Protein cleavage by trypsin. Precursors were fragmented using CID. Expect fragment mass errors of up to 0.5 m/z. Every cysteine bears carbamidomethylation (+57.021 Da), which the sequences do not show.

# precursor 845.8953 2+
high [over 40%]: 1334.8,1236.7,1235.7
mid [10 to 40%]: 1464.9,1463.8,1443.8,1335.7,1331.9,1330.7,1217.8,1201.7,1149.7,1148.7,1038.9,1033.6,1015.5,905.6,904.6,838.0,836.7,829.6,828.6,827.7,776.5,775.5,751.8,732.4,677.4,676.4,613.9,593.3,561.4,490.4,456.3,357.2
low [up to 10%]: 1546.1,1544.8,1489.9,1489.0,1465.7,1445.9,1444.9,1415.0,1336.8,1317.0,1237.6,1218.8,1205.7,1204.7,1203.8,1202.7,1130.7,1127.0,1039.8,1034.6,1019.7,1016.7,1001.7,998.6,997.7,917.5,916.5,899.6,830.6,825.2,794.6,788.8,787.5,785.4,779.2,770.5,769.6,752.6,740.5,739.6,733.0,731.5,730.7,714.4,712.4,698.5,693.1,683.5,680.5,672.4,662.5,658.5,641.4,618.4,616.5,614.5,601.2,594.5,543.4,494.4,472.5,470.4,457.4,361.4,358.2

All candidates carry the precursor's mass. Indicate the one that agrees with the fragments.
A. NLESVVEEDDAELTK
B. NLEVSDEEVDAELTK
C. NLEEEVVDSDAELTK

NLEVSDEEVDAELTK (B).

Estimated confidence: 99%
Explained peaks:
- y3, 361.4
- y4, 490.4
- y5, 561.4
- y6, 676.4
- y7, 775.5
- y8, 904.6
- y9, 1033.6
- y10, 1148.7
- y11, 1235.7
- y11(2+), 618.4
- y12, 1334.8
- y13, 1463.8
- y13(2+), 732.4
- b3, 357.2
- b4, 456.3
- b7, 787.5
- b8, 916.5
- b9, 1015.5
- b11, 1201.7
- b12, 1330.7
- b13, 1443.8
- b14, 1544.8
- y4-H2O, 472.5
- b6-NH3, 641.4
- b9-H2O, 997.7
- b10 or y10-H2O, 1130.7
- b3 13C, 358.2
- b4 13C, 457.4
- y6 13C, 677.4
- y7 13C, 776.5
- y8 13C, 905.6
- b9 13C, 1016.7
- y9 13C, 1034.6
- y10 13C, 1149.7
- b11 13C, 1202.7
- y11 13C, 1236.7
- b12 13C, 1331.9
- y12 13C, 1335.7
- b13 13C, 1444.9
- y13 13C, 1464.9